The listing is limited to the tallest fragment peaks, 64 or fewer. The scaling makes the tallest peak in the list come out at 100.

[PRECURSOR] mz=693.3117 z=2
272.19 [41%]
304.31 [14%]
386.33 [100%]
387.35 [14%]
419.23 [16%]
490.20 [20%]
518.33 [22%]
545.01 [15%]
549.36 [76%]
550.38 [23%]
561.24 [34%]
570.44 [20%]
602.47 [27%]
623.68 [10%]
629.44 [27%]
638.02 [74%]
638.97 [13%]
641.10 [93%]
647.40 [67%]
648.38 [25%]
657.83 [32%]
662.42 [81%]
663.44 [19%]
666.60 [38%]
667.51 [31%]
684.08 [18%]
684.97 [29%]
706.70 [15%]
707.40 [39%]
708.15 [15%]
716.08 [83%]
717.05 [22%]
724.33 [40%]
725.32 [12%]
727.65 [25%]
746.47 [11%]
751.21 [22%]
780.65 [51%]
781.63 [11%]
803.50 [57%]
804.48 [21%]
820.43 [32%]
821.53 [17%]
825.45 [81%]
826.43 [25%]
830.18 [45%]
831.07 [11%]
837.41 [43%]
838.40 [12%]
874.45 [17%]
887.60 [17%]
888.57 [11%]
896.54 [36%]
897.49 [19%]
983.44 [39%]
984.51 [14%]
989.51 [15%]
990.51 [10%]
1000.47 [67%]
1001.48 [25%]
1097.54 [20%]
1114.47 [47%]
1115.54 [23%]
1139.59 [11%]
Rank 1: DMNEAYLYNPR
Estimated probability: 99%
Runners-up: none
Elemental formula: C60H88N16O20S
Monoisotopic mass: 1384.6082 Da
Intensity explained: 46%
Precursor neutral mass: 1384.609 Da
Ion assignments: 272.19: y2, 386.33: y3, 387.35: y3 isotope, 490.20: b4, 549.36: y4, 550.38: y4 isotope, 561.24: b5, 570.44: y9++, 662.42: y5, 663.44: y5 isotope, 724.33: b6, 725.32: b6 isotope, 825.45: y6, 826.43: y6 isotope, 837.41: b7, 838.40: b7 isotope, 896.54: y7, 897.49: y7 isotope, 983.44: b8-NH3, 984.51: b8-NH3 isotope, 1000.47: b8, 1001.48: b8 isotope, 1097.54: b9-NH3, 1114.47: b9, 1115.54: b9 isotope, 1139.59: y9

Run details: The sample comes from Eubacterium limosum. Sample details: strain: ATCC 8486; material: cells; medium: defined medium with 50 mM proline betaine; treatment: growth substrate proline betaine. The enzyme used for digestion was trypsin. Spectra from Orbitrap Fusion. Fragment m/z values are accurate only to about 0.5.